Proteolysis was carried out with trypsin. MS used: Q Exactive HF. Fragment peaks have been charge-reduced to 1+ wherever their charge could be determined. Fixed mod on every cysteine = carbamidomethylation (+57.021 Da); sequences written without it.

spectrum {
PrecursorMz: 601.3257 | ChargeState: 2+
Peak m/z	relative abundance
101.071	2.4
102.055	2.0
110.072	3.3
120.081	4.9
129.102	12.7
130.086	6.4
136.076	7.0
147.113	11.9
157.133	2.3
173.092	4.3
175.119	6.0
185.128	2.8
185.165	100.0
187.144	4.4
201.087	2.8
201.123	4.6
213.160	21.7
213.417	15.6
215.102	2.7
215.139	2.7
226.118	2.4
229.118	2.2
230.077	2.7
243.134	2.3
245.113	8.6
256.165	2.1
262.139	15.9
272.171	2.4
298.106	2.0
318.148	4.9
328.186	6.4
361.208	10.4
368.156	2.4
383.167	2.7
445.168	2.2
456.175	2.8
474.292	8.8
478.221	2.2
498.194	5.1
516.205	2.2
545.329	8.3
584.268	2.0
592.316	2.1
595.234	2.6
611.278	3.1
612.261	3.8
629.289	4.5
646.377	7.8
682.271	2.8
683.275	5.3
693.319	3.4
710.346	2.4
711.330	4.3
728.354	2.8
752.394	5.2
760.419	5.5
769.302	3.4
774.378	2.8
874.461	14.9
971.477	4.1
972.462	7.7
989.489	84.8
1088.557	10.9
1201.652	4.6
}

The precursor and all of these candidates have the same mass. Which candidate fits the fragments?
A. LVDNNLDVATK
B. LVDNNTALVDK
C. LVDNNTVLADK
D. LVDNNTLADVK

Best fit: B
Matched b and y fragment ions: 8 for A, 13 for B, 10 for C and 10 for D.

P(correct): 99%
Ion assignments: y(1)-H2O at 129.10, y(1)-NH3 at 130.09, y(1) at 147.11, int(AL-CO) at 157.13, int(TA) at 173.09, int(AL) at 185.13, a(2) at 185.17, b(2) at 213.16, int(VD) at 215.10, int(DN) at 230.08, y(2)-NH3 at 245.11, y(2) at 262.14, b(3) at 328.19, y(3) at 361.21, int(DNNT) at 445.17, y(4) at 474.29, y(5) at 545.33, precursor-H2O^2 at 592.32, y(6) at 646.38, b(7)-H2O at 710.35, b(7)-NH3 at 711.33, b(7) at 728.35, y(7) at 760.42, y(8) at 874.46, y(9)-H2O at 971.48, y(9)-NH3 at 972.46, y(9) at 989.49, y(10) at 1088.56